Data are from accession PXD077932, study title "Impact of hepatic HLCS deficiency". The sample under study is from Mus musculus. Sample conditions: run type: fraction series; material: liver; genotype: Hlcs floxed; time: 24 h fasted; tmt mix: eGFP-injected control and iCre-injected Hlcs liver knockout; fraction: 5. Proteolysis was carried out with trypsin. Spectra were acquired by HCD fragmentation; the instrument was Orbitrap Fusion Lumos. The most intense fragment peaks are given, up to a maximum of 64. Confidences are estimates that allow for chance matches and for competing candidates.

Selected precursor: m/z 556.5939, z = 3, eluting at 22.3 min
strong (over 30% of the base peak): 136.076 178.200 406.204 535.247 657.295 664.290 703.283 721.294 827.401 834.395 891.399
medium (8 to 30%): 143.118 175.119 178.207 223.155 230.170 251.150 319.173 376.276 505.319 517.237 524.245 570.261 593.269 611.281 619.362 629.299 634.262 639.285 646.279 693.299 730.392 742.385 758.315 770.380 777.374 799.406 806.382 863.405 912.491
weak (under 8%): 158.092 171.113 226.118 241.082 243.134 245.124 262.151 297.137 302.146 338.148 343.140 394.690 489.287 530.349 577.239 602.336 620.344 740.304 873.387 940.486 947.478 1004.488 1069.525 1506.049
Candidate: RM(ox)EGSGSLGLEESGSR, confident
Modifications: oxidation on M2 | Monoisotopic mass: 1666.7581 Da | Precursor error: +1.1 ppm | Intensity explained: 64% | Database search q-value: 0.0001 | Protein match: Nuclear inhibitor of protein phosphatase 1 (Ppp1r8, Q8R3G1) | Location: 237-252 | Protein's organism: Mus musculus | Order not shown by the fragments: R1-S5
Fragment annotation:
175.119,y1
262.151,y2
319.173,y3
406.204,y4
535.247,y5
664.290,y6
777.374,y7
834.395,y8
947.478,y9
577.239,b5
634.262,b6
721.294,b7
891.399,b9
1004.488,b10
158.092,y1-NH3
245.124,y2-NH3
302.146,y3-NH3
517.237,y5-H2O
646.279,y6-H2O
570.261,b6-CH4SO
657.295,b7-CH4SO
703.283,b7-H2O
770.380,b8-CH4SO
827.401,b9-CH4SO
873.387,b9-H2O
940.486,b10-CH4SO
1069.525,b11-CH4SO
693.299,a7
863.405,a9
143.118,int. LG-CO
171.113,int. LG
243.134,int. LE